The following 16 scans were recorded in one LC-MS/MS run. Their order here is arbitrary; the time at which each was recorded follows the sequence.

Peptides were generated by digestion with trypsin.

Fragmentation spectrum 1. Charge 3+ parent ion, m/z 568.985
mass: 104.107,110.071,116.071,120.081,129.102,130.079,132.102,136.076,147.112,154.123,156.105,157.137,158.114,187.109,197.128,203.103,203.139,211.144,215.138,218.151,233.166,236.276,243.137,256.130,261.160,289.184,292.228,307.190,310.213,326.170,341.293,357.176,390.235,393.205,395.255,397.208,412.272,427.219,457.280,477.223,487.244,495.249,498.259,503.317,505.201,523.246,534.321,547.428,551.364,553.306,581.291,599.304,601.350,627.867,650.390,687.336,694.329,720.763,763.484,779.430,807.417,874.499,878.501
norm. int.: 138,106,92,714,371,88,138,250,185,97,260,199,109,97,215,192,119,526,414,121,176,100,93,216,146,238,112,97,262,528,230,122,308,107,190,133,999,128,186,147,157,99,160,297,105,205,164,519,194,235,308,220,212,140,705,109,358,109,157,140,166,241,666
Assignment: EITATTPLDIFLTAAK
Confidence in the match: firm
Other candidates: -
Fragment matches: 120.081 F immonium, 650.390 y6, 878.501 y8, 326.170 b3-18, 215.138 a2, 129.102 y1-18, 390.235 y4, 503.317 y5, 289.184 y3, 599.304 b6-18, 147.112 y1, 498.259 b5-18, 763.484 y7, 397.208 b4-18, 427.219 int TPLD, 218.151 y2, 187.109 y4-17^2, 243.137 b2
RT (min): 82.9

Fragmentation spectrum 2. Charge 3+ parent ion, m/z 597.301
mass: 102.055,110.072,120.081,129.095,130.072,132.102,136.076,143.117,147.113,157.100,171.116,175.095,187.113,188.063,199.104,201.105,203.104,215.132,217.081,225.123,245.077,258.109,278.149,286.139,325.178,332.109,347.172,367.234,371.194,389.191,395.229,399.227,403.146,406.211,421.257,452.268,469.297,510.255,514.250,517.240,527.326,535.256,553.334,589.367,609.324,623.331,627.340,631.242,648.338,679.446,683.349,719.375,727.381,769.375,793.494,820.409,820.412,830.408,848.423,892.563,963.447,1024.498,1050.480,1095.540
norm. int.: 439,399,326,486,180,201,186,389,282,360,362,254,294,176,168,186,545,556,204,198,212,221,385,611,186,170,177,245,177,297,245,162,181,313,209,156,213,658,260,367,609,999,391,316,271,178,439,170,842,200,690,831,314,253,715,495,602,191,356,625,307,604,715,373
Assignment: ELGLDVISDEAIEQMK
Confidence in the match: firm
Other candidates: -
Fragment matches: 535.256 y4, 648.338 y5, 719.375 y6, 1050.480 y9, 510.255 b5-18, 286.139 int GLD, 627.340 b6, 102.055 a1, 278.149 y2, 517.240 y4-18, 848.423 y7, 406.211 y3, 963.447 y8, 389.191 y3-17, 147.113 y1, 609.324 b6-18, 395.229 b4-18, 225.123 b2-18, 830.408 y7-18, 403.146 int SDEA, 371.194 int IEQ, 332.109 int SDE, 399.227 int LGLD
RT (min): 61.0

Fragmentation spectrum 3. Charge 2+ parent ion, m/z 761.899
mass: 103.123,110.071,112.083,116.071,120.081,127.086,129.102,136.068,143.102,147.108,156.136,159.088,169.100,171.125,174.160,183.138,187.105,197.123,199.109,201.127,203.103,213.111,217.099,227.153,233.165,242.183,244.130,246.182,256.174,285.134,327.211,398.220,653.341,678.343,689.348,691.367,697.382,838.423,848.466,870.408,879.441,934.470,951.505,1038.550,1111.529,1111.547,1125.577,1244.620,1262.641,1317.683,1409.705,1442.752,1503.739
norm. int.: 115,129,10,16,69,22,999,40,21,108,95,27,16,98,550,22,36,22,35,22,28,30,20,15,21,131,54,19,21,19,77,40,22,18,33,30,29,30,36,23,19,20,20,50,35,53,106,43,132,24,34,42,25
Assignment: IFHSSLQTESFVK
Confidence in the match: firm
Other candidates: -
Fragment matches: 129.102 y1-18, 1262.641 y11, 110.071 H immonium, 1125.577 y10, 120.081 F immonium, 1038.550 y9, 1244.620 y11-18, 398.220 b3, 1409.705 y12, 838.423 y7, 233.165 a2, 951.505 y8, 246.182 y2
RT (min): 24.4

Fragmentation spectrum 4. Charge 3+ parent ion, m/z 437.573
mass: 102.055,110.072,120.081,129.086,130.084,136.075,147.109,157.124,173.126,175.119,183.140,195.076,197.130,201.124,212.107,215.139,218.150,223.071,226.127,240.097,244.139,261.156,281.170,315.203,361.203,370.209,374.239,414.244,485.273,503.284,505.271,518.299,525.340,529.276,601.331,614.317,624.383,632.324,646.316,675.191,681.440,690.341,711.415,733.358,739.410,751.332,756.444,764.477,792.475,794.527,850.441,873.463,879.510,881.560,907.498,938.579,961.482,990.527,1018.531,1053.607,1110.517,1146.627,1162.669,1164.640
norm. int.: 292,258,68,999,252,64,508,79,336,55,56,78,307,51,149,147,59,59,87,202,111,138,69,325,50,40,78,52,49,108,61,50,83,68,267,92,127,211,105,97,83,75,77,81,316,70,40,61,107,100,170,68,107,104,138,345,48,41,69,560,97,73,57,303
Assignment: EQDGSLRPLPAK
Confidence in the match: firm
Other candidates: -
Fragment matches: 1053.607 y10, 938.579 y9, 315.203 y3, 1164.640 y11-17, 102.055 a1, 240.097 b2-18, 881.560 y8, 794.527 y7, 681.440 y6, 525.340 y5, 218.150 y2, 414.244 int GSLR, 201.124 y2-17, 518.299 y10-18^2
RT (min): 6.9

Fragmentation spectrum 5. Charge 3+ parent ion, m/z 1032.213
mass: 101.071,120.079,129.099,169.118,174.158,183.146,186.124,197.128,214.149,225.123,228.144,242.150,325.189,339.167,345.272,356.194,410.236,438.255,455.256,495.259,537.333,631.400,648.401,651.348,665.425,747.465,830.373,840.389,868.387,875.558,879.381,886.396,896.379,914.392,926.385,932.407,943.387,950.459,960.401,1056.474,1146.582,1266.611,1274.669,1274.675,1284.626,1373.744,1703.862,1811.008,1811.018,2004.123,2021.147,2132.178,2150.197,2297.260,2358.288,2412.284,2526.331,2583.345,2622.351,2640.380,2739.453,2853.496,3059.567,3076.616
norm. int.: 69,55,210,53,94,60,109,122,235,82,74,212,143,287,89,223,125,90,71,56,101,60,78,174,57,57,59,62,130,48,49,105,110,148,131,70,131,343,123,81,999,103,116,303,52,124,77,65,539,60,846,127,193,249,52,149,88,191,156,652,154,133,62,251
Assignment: QLNVGGNDFEPLPLNLVKPVPSDFEISR
Confidence in the match: firm
Other candidates: -
Fragment matches: 1146.582 y10, 2021.147 y18, 2640.380 y24, 950.459 y8, 1274.675 y11, 339.167 b3-17, 2297.260 y20, 356.194 b3, 242.150 b2, 2150.197 y19, 2583.345 y23, 651.348 y5, 2622.351 y24-18, 2739.453 y25, 2412.284 y21, 325.189 int PLN, 2853.496 y26, 2132.178 y19-18, 1373.744 y12, 197.128 int PV, 1266.611 b12-18, 2526.331 y22, 225.123 b2-17, 1056.474 b10-18, 101.071 a1, 1811.008 y16, 2004.123 y18-17, 495.259 b5-17, 120.079 F immonium, 1284.626 b12
RT (min): 70.0

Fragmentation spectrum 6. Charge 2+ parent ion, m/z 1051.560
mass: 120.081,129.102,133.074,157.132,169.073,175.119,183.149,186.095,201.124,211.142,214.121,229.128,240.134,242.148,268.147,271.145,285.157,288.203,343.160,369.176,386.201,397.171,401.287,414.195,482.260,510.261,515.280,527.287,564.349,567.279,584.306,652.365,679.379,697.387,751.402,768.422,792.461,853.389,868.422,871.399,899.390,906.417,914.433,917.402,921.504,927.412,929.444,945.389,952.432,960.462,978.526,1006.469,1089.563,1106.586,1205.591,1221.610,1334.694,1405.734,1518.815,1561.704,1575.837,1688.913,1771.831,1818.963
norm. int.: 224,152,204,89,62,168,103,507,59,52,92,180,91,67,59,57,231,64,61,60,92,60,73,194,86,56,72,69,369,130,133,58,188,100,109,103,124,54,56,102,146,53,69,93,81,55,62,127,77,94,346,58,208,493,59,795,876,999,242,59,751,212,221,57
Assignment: ANVELGLALDQGEIDYLIR
Confidence in the match: firm
Other candidates: -
Fragment matches: 1405.734 y12, 1334.694 y11, 1221.610 y10, 1575.837 y14, 1106.586 y9, 564.349 y4, 978.526 y8, 1518.815 y13, 285.157 b3, 1688.913 y15, 1089.563 y9-17, 414.195 b4, 679.379 y5, 175.119 y1, 584.306 b6, 567.279 b6-17, 792.461 y6, 751.402 b8-17, 768.422 b8, 697.387 b7, 386.201 a4, 214.121 int NV, 921.504 y7, 401.287 y3, 527.287 b5, 242.148 int GLA, 288.203 y2, 343.160 int NVE, 397.171 b4-17, 510.261 b5-17
RT (min): 73.5

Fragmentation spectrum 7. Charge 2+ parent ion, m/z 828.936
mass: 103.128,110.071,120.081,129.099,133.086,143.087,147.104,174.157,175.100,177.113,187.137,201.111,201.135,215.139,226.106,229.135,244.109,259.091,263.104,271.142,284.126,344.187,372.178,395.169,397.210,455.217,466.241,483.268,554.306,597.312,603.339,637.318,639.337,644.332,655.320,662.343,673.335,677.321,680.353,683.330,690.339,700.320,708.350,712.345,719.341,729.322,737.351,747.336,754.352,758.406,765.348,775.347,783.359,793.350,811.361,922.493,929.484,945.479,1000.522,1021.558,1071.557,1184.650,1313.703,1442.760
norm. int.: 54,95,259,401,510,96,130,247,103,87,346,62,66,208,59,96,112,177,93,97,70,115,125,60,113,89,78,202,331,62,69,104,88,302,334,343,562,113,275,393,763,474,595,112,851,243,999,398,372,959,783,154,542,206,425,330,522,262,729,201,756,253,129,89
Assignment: TLEELAAVFEAPNPR
Confidence in the match: firm
Other candidates: -
Fragment matches: 1071.557 y10, 1000.522 y9, 929.484 y8, 554.306 y5, 120.081 F immonium, 1184.650 y11, 215.139 b2, 483.268 y4, 372.178 int LEE, 455.217 b4-18, 639.337 b6-18, 466.241 y4-17
RT (min): 61.8

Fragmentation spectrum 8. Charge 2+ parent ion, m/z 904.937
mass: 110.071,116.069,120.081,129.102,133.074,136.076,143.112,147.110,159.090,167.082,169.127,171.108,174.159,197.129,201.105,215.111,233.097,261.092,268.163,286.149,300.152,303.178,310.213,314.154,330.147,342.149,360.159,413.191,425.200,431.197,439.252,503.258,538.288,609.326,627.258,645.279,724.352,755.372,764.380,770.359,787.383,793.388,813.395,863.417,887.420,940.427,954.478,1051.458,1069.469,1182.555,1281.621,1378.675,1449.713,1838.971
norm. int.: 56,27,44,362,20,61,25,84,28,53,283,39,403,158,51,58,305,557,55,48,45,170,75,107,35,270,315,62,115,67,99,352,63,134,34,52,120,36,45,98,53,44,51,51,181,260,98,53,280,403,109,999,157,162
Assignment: EMVAPVLESEDALYDK
Confidence in the match: firm
Other candidates: -
Fragment matches: 1378.675 y12, 261.092 b2, 1182.555 y10, 129.102 y1-18, 360.159 b3, 233.097 a2, 1069.469 y9, 342.149 b3-18, 940.427 y8, 197.129 int PV, 1449.713 y13, 609.326 y5, 724.352 y6, 425.200 y3, 1281.621 y11, 439.252 int PVLE, 310.213 int PVL, 431.197 b4, 538.288 y4, 136.076 Y immonium, 1051.458 y9-18
RT (min): 47.7

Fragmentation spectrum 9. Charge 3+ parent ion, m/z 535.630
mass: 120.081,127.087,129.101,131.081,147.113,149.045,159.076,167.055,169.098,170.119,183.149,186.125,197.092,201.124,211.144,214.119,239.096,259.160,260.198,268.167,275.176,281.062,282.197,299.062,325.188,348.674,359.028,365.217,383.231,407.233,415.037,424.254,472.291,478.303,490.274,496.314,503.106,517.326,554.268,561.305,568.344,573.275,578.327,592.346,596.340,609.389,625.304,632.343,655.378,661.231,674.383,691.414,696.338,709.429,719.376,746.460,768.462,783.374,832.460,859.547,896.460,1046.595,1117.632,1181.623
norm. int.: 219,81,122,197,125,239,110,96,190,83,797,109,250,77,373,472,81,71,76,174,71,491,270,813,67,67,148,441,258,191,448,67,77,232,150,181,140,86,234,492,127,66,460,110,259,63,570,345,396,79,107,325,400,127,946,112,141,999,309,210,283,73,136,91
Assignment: VNPIATILSAAM(+15.99)M(+15.99)LK
Confidence in the match: firm
Other candidates: -
Fragment matches: 783.374 y7, 719.376 y7-64, 625.304 y5, 561.305 y5-64, 214.119 b2, 578.327 b6-18, 696.338 y6, 632.343 y6-64, 691.414 b7-18, 832.460 y8-64, 896.460 y8, 596.340 b6, 383.231 int PIAT, 197.092 b2-17, 554.268 y4, 407.233 y3, 496.314 int PIATI, 1117.632 y11-64, 709.429 b7, 568.344 a6, 147.113 y1, 129.101 y1-18, 186.125 a2, 1181.623 y11, 260.198 y2, 1046.595 y10-64, 325.188 int NPI, 424.254 b4, 348.674 y6^2
RT (min): 85.3

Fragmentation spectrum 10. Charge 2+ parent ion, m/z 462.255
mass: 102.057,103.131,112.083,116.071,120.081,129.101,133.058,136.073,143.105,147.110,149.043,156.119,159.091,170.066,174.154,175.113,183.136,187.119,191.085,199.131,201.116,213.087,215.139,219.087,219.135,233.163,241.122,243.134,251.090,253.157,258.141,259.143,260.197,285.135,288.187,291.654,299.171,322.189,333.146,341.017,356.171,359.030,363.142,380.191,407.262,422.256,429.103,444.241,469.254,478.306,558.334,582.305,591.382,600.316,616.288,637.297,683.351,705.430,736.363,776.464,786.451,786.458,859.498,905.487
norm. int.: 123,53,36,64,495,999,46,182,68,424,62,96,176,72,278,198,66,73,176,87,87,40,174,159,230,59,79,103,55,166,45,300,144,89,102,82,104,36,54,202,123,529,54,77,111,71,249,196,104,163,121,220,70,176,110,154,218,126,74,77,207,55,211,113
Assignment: M(+15.99)ANIAFIK
Confidence in the match: firm
Other candidates: -
Fragment matches: 129.101 y1-18, 120.081 F immonium, 147.110 y1, 600.316 b6-64, 191.085 a2, 478.306 y4, 260.197 y2, 705.430 y6, 407.262 y3, 776.464 y7, 591.382 y5
RT (min): 26.6

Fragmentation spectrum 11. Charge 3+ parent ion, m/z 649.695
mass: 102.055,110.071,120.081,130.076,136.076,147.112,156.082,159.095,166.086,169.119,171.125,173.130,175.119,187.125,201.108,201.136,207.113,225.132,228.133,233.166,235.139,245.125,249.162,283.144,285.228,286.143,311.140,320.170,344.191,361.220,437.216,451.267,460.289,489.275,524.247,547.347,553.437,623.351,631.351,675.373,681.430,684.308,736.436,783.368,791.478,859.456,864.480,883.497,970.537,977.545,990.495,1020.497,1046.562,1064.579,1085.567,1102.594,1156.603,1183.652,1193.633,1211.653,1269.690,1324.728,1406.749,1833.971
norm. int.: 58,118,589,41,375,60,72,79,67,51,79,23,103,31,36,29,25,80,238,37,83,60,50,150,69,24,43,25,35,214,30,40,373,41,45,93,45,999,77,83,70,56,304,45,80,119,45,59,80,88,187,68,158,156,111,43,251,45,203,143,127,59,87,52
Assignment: LNLLSHLADSFIYVVSR
Confidence in the match: firm
Other candidates: -
Fragment matches: 623.351 y5, 120.081 F immonium, 136.076 Y immonium, 460.289 y4, 736.436 y6, 1156.603 y10, 228.133 b2, 361.220 y3, 1193.633 b11-18, 1046.562 b10-18, 1064.579 b10, 1211.653 b11, 1269.690 y11, 110.071 H immonium, 1085.567 y9, 175.119 y1, 977.545 b9, 1406.749 y12, 791.478 b7, 970.537 y8, 245.125 y2-17, 883.497 y7, 1324.728 b12, 1833.971 y16, 1183.652 a11, 489.275 b9^2, 451.267 int LLSH, 344.191 y3-17, 437.216 int HLAD
RT (min): 85.0

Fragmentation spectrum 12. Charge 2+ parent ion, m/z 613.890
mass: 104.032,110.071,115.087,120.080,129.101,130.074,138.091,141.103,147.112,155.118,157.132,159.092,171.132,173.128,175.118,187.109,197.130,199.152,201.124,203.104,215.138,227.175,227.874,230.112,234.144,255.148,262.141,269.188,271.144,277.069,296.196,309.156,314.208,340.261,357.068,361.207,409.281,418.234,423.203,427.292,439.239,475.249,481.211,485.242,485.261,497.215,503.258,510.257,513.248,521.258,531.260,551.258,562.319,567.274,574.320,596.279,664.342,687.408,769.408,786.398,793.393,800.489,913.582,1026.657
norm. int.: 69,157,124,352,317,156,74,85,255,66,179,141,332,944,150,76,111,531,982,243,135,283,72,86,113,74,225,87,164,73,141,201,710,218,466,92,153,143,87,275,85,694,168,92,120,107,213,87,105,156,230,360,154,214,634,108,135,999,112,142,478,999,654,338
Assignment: SLLLLLVGGVDK
Confidence in the match: firm
Other candidates: -
Fragment matches: 687.408 y7, 800.489 y8, 201.124 b2, 173.128 a2, 314.208 b3, 475.249 y5, 913.582 y9, 574.320 y6, 1026.657 y10, 129.101 y1-18, 227.175 int LL, 427.292 b4, 147.112 y1, 262.141 y2, 340.261 int LLL, 409.281 b4-18, 418.234 y4, 296.196 b3-18, 361.207 y3
RT (min): 76.4

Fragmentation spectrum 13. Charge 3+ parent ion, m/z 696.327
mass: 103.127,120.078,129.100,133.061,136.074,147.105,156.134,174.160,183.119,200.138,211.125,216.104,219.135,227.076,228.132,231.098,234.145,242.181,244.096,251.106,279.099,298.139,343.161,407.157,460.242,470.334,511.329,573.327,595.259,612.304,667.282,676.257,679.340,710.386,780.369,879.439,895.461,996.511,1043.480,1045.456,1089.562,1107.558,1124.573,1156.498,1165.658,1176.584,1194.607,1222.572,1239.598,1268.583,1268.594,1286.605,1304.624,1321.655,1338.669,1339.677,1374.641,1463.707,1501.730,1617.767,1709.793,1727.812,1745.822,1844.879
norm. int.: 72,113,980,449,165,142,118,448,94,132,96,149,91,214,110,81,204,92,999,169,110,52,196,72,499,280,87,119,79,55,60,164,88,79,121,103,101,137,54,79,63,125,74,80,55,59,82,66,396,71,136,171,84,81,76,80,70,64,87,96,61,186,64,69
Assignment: DQVQDYVDQTNAHLPESK
Confidence in the match: firm
Other candidates: -
Fragment matches: 244.096 b2, 460.242 y4, 1239.598 y11, 234.145 y2, 343.161 b3, 136.074 Y immonium, 996.511 y9, 573.327 y5, 895.461 y8, 1501.730 y13, 1339.677 y12 13C, 710.386 y6, 1338.669 y12, 1124.573 y10, 407.157 int QDY, 1222.572 y11-17
RT (min): 25.1

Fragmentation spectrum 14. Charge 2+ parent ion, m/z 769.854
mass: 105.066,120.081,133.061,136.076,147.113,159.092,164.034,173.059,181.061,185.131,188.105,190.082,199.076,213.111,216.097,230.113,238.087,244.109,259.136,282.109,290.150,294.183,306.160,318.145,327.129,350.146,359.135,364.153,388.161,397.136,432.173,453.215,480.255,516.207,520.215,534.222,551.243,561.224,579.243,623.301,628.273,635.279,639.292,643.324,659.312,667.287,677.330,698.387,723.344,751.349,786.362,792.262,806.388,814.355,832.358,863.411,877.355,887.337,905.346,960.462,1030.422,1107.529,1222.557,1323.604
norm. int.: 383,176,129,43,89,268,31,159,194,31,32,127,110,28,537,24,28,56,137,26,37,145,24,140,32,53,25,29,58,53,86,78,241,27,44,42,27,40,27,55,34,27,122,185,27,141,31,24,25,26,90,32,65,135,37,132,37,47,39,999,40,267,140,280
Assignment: SQTDFPGYYWFK
Confidence in the match: firm
Other candidates: -
Fragment matches: 960.462 y7, 216.097 b2, 1323.604 y10, 159.092 W immonium, 1107.529 y8, 480.255 y3, 643.324 y4, 120.081 F immonium, 294.183 y2, 667.287 int PGYYW, 1222.557 y9, 318.145 int PGY, 814.355 int PGYYWF, 863.411 y6, 147.113 y1, 432.173 b4, 806.388 y5, 136.076 Y immonium, 561.224 b5-18, 188.105 a2, 364.153 int TDF, 579.243 b5, 551.243 a5, 230.113 int QT
RT (min): 56.3

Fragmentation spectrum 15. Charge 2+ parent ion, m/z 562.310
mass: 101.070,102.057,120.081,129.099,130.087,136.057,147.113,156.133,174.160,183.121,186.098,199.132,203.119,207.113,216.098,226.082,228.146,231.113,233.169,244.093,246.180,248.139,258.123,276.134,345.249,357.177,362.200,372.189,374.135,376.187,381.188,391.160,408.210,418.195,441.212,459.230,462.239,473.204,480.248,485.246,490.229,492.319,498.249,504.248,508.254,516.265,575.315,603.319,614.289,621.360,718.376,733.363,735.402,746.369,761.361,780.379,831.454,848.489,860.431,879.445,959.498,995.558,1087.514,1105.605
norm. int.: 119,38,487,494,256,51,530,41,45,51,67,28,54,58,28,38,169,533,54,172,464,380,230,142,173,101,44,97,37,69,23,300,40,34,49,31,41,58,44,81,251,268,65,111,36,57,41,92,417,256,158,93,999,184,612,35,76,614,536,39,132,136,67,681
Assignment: QFINEFVVK
Confidence in the match: firm
Other candidates: -
Fragment matches: 735.402 y6, 848.489 y7, 761.361 b6-18, 860.431 b7-18, 147.113 y1, 120.081 F immonium, 246.180 y2, 614.289 b5-18, 248.139 a2, 391.160 int NEF, 492.319 y4, 130.087 y1-17, 621.360 y5, 490.229 int NEFV, 258.123 b2-18, 345.249 y3, 244.093 int NE, 718.376 y6-17, 276.134 b2, 995.558 y8, 959.498 b8-18, 101.070 a1, 504.248 int FINE, 357.177 int INE, 372.189 b3-17, 485.246 b4-18, 831.454 y7-17, 376.187 int EFV, 226.082 int NE-18, 216.098 int NE-28
RT (min): 42.1

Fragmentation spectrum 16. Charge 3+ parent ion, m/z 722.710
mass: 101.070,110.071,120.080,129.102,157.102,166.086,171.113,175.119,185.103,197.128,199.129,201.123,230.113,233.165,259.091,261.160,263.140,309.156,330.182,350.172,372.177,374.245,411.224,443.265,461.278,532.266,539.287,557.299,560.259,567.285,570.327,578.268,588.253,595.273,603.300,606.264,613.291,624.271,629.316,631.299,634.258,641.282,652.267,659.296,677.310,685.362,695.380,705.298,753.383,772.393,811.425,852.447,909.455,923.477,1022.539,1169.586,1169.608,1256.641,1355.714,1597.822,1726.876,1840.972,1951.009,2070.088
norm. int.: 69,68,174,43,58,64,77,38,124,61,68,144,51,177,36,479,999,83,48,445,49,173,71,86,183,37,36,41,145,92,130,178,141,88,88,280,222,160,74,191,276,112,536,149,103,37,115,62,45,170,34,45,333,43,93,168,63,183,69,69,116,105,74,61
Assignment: PTQLEELVSFLHSDQPAVR
Confidence in the match: firm
Other candidates: -
Fragment matches: 909.455 y8, 1256.641 y11, 120.080 F immonium, 772.393 y7, 1726.876 y15, 1022.539 y9, 309.156 b3-18, 171.113 a2, 1951.009 y17-17, 1355.714 y12, 101.070 Q immonium, 1597.822 y14, 110.071 H immonium, 1169.608 y10, 372.177 int LEE, 175.119 y1, 685.362 y6, 811.425 b7
RT (min): 67.1